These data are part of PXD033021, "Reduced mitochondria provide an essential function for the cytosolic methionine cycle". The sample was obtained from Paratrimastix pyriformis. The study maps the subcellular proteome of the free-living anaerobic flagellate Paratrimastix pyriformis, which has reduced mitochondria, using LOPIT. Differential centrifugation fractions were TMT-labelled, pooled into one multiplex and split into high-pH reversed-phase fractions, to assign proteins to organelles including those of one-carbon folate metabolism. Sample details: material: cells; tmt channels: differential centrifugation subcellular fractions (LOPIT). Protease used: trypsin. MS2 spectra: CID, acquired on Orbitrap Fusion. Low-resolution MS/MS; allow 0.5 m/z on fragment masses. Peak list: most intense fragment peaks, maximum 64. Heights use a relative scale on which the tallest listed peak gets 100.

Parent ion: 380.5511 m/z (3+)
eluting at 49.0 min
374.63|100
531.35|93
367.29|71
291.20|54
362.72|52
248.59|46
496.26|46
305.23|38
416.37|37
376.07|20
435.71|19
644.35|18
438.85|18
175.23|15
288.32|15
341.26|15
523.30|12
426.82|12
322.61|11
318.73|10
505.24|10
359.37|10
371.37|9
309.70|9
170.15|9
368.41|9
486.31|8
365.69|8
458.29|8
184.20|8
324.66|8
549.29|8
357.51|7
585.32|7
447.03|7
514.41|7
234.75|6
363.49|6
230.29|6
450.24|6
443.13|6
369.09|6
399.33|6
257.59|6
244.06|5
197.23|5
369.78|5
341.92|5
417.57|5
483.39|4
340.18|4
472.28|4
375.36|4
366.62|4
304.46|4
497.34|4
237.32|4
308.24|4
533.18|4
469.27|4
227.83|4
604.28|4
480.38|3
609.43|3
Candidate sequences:
  (tmt)-HELDQLR, 99%
PTMs: a TMT 6/10/11-plex tag on the N-terminus | Mass error: +1.5 ppm | Matched intensity: 59% | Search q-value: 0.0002 | Protein match: Centriolar satellite-associated tubulin polyglutamylase complex regulator 1 (PAPYR_6504, A0ABQ8UI17) | Protein positions: 1233-1239 | Residues the ladder does not order: none
Peak labels:
374.63|100 <parent-H2O³⁺>
531.35|93 <y4>
367.29|71 <b1>
291.20|54 <n/a>
362.72|52 <b4²⁺>
248.59|46 <b2²⁺>
496.26|46 <b2>
305.23|38 <b3²⁺>
416.37|37 <y3>
376.07|20 <n/a>
435.71|19 <n/a>
644.35|18 <y5>
438.85|18 <n/a>
175.23|15 <y1>
288.32|15 <y2>
341.26|15 <n/a>
523.30|12 <n/a>
426.82|12 <b5²⁺>
322.61|11 <y5²⁺>
318.73|10 <n/a>
505.24|10 <n/a>
359.37|10 <n/a>
371.37|9 <n/a>
309.70|9 <n/a>
170.15|9 <n/a>
368.41|9 <b1 M+1>
486.31|8 <n/a>
365.69|8 <n/a>
458.29|8 <n/a>
184.20|8 <n/a>
324.66|8 <n/a>
549.29|8 <n/a>
357.51|7 <n/a>
585.32|7 <n/a>
447.03|7 <n/a>
514.41|7 <n/a>
234.75|6 <n/a>
363.49|6 <n/a>
230.29|6 <n/a>
450.24|6 <n/a>
443.13|6 <n/a>
369.09|6 <n/a>
399.33|6 <n/a>
257.59|6 <n/a>
244.06|5 <n/a>
197.23|5 <n/a>
369.78|5 <n/a>
341.92|5 <n/a>
417.57|5 <n/a>
483.39|4 <n/a>
340.18|4 <n/a>
472.28|4 <n/a>
375.36|4 <n/a>
366.62|4 <n/a>
304.46|4 <n/a>
497.34|4 <b2 M+1>
237.32|4 <n/a>
308.24|4 <n/a>
533.18|4 <n/a>
469.27|4 <n/a>
227.83|4 <n/a>
604.28|4 <n/a>
480.38|3 <n/a>
609.43|3 <b3>